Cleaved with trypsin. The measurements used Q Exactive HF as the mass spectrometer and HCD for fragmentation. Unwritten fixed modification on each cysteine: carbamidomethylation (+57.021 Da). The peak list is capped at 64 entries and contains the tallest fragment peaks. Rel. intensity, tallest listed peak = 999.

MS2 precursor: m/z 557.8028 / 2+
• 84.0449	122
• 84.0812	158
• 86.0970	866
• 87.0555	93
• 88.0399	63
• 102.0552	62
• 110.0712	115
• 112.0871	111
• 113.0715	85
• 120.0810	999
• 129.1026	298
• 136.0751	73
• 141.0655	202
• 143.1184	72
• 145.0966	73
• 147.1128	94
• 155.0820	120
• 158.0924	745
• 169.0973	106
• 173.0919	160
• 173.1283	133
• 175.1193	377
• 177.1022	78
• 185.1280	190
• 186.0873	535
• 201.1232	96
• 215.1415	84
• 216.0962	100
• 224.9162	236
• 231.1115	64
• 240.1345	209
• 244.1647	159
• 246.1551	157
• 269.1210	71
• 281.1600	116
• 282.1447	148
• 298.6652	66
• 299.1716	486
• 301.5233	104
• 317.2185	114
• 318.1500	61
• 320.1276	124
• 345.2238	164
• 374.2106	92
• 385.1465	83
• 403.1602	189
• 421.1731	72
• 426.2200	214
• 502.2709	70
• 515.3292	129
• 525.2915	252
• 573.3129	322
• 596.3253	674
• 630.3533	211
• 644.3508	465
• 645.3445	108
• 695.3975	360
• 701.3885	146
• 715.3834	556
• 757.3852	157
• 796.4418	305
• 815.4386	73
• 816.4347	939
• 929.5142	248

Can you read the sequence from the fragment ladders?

The precursor at m/z 557.8028 with charge 2+ has a neutral mass of 1113.591 Da.

With water plus a proton (19.018) as the starting point, the y ladder from the C-terminus reads:
y1 175.1193: +156.1015 = R
y2 246.1551: +71.0358 = A
y3 374.2106: +128.0555 = Q
y4 502.2709: +128.0603 = Q
y5 573.3129: +71.0420 = A
y6 644.3508: +71.0379 = A
y7 715.3834: +71.0326 = A
y8 816.4347: +101.0513 = T
y9 929.5142: +113.0795 = L/I
MH+ minus the last y ion: 185.08 = possibly A + N, or G + Q

b ladder, read from the N-terminal end, beginning with a proton (1.007):
b2 186.0873: +185.0800 = possibly A + N, or G + Q
b3 299.1716: +113.0843 = L/I

Reading, N- to C-terminus: (185.0800 Da)LTAAAQQAR (unresolved stretches are given as masses). Read L as L or I.

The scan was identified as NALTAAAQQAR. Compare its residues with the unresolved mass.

- NA: calculated 185.080, observed 185.0800
Calculated mass 1113.589 Da; observed 1113.591 Da.

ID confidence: 99%
Peak identities: 84.0449 -> Imm-Q-NH3 | 86.0970 -> Imm-L/I | 87.0555 -> a1+ | 112.0871 -> Imm-R-NH3 | 145.0966 -> int(TA-CO) | 155.0820 -> int(TA-H2O) | 158.0924 -> a2+ | 173.0919 -> int(TA) | 175.1193 -> y1+ | 185.1280 -> int(AL) | 186.0873 -> b2+ | 246.1551 -> y2+ | 281.1600 -> b3-H2O+ | 282.1447 -> b3-NH3+ | 299.1716 -> b3+ | 374.2106 -> y3+ | 502.2709 -> y4+ | 573.3129 -> y5+ | 644.3508 -> y6+ | 715.3834 -> y7+ | 816.4347 -> y8+ | 929.5142 -> y9+
Further peaks fit a co-eluting peptide: EATNADAVLGR [z=2] - 345.2238 -> y3+ | 515.3292 -> y5+ | 630.3533 -> y6+ | 815.4386 -> y8+